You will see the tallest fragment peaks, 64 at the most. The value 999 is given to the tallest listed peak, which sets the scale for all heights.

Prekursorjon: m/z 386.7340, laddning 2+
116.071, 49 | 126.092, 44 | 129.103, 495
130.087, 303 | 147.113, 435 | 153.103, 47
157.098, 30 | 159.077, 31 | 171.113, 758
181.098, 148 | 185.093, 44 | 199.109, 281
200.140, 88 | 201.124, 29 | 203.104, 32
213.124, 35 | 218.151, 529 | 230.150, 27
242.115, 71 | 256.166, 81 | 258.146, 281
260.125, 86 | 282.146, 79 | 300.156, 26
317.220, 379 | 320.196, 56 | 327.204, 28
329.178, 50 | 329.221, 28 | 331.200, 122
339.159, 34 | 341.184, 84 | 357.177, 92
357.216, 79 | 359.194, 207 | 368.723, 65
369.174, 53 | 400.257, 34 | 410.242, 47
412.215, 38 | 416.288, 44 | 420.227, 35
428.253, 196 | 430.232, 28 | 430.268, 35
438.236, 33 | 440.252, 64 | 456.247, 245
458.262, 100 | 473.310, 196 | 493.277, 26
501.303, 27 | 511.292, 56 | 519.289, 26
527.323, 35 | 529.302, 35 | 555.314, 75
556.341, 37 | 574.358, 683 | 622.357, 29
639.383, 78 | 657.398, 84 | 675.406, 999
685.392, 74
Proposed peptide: PTTGVVAK
Match probability: 99%
Explained intensity: 83%
Termini: one end was not made by the enzyme
Residues the ladder does not order: none
Peak assignments: 147.11 [y_1], 218.15 [y_2], 317.22 [y_3], 416.29 [y_4], 473.31 [y_5], 574.36 [y_6], 675.41 [y_7], 199.11 [b_2], 300.16 [b_3], 357.18 [b_4], 456.25 [b_5], 555.31 [b_6], 129.10 [y_1-H2O], 130.09 [y_1-NH3], 200.14 [y_2-H2O], 201.12 [y_2-NH3], 657.40 [y_7-H2O], 181.10 [b_2-H2O], 282.15 [b_3-H2O], 438.24 [b_5-H2O], 171.11 [a_2], 428.25 [a_5], 527.32 [a_6], 157.10 [int. GV], 159.08 [int. TG], 185.09 [int. TT-H2O], 203.10 [int. TT], 242.12 [int. TTG-H2O], 256.17 [int. GVV], 258.15 [int. TGV], 260.13 [int. TTG], 327.20 [int. GVVA], 357.22 [int. TGVV], 359.19 [int. TTGV]

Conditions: Sample: Saccharomyces cerevisiae. Experimental condition: material: mitochondria; genotype: wild type; method: Orbitrap Exploris 480, DDA positive mode. The enzyme used for digestion was trypsin. Precursor fragmentation: HCD.